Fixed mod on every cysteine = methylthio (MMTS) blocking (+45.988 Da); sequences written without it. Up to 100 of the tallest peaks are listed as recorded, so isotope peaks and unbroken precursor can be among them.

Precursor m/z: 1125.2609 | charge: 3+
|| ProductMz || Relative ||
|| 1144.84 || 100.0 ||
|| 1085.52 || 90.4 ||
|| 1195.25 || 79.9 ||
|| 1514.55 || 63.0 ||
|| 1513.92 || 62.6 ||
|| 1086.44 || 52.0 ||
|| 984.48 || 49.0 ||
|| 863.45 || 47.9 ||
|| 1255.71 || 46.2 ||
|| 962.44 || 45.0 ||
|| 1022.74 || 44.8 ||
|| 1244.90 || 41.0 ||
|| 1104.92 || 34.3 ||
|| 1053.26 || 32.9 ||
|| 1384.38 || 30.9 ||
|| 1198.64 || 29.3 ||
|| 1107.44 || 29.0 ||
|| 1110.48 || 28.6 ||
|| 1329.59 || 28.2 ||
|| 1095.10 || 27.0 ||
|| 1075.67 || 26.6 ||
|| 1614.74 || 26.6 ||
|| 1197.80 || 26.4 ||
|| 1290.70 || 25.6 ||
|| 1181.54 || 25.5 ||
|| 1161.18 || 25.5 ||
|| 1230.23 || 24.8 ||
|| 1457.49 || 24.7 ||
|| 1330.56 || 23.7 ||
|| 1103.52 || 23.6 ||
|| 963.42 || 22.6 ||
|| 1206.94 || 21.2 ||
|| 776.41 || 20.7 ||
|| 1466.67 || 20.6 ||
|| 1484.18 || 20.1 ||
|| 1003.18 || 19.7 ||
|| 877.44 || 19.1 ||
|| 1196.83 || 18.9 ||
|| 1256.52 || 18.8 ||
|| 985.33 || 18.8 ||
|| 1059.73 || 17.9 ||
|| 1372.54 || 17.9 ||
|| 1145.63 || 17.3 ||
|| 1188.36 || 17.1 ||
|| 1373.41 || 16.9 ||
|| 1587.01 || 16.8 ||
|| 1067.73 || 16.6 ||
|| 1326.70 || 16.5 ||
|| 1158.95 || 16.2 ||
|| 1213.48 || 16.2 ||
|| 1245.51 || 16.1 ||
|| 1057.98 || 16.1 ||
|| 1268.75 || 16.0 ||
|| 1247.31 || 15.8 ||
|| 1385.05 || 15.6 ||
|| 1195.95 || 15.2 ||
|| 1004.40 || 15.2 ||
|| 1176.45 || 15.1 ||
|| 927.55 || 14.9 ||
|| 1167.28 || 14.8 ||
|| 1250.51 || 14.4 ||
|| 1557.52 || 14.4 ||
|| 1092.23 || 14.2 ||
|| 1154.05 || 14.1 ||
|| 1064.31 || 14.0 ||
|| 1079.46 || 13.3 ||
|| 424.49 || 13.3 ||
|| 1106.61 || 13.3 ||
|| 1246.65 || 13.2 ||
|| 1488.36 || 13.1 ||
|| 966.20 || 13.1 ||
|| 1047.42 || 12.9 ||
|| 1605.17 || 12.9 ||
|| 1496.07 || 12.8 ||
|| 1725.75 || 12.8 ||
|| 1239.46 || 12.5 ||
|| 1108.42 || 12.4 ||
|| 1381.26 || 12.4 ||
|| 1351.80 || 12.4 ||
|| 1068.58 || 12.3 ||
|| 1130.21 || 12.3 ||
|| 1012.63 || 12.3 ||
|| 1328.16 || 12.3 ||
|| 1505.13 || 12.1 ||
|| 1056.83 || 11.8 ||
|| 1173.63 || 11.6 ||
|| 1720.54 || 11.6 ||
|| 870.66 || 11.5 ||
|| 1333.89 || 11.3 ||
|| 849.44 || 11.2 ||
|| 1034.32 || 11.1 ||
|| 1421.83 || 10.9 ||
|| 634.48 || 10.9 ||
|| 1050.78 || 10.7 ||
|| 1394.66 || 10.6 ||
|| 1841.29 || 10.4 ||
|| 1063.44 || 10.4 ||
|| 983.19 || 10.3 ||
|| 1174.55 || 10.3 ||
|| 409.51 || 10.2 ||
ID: NIVIATGSEVTPFPGIEVNEETIVSSTGALSLK with an M+1 precursor - probable
Monoisotopic mass: 3371.7712 Da
Matched intensity: 41%
Measured neutral mass: 3372.761 Da (M+1 peak)
Ions assigned: 776.41 y8 | 863.45 y9 | 962.44 y10 | 963.42 y10 isotope | 984.48 b10 | 985.33 b10 isotope | 1022.74 y20 2+ | 1075.67 y11 | 1085.52 b11 | 1086.44 b11 isotope | 1144.84 y22 2+ | 1195.25 y23 2+ | 1244.90 y24 2+ | 1255.71 b24 2+ | 1329.59 b13 | 1330.56 b13 isotope | 1381.26 y27 2+ | 1384.38 b27-H2O 2+ | 1421.83 b28 2+ | 1457.49 b29 2+ | 1466.67 b15-NH3 | 1513.92 b30 2+ | 1557.52 b31 2+

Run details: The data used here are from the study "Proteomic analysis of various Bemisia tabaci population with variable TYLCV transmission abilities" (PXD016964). In terms of species, the sample is from Bemisia tabaci. Conditions of this sample: material: whole adult insects; medium: cotton seedlings. Proteolysis: trypsin. Spectrometer: LTQ Orbitrap Velos. Fragment tolerance: 0.5 m/z.